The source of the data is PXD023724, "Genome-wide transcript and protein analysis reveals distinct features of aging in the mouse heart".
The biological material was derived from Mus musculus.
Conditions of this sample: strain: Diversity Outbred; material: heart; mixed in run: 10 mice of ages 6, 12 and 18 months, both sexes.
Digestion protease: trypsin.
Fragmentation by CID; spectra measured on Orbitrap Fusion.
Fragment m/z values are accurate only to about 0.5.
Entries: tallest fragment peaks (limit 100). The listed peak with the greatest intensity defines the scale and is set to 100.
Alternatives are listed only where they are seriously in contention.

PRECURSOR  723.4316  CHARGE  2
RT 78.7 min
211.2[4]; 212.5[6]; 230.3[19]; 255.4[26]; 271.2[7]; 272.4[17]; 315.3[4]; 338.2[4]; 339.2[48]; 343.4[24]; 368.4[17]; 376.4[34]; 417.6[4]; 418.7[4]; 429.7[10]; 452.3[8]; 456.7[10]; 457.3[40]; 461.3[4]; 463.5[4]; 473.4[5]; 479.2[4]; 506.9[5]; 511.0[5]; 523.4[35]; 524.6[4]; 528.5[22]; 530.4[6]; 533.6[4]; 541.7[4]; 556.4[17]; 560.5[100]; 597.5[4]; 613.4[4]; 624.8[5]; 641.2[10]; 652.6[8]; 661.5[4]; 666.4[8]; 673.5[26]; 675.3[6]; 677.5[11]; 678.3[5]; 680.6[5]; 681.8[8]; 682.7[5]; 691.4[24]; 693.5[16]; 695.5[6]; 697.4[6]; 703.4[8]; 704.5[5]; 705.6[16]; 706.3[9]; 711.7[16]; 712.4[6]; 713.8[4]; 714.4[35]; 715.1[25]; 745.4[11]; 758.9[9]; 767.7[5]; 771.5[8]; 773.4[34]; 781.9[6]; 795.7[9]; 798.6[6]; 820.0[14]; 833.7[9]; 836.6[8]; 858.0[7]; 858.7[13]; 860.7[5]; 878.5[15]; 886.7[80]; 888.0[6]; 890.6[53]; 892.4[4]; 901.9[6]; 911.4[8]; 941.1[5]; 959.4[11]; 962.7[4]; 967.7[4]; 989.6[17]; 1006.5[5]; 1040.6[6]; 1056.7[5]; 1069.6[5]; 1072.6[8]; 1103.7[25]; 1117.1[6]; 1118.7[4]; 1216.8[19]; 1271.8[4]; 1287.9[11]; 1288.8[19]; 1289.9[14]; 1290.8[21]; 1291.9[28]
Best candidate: (tmt)-LNVGC(cam)IPSK(tmt) (very high, 99%)
Elemental formula: C58[13C]8H114N14[15N]2O17S | Protein match: Dihydrolipoyl dehydrogenase, mitochondrial (Dld, O08749) | Residues: 81-89 | Protein's organism: Mus musculus | Precursor neutral mass: 1444.849 Da | Peptide ends: one end was not made by the enzyme | Order not shown by the fragments: none
Peak identities: a1 = 315.3, b1 = 343.4, y1 = 376.4, b2 = 457.3, y2 = 463.5, a3 = 528.5, b3 = 556.4, y3 = 560.5, b4 = 613.4, y4 = 673.5, prec-H2O++ = 714.4, b5 = 773.4, y5 = 833.7, b6 = 886.7, y6 = 890.6, y7 = 989.6, y8 = 1103.7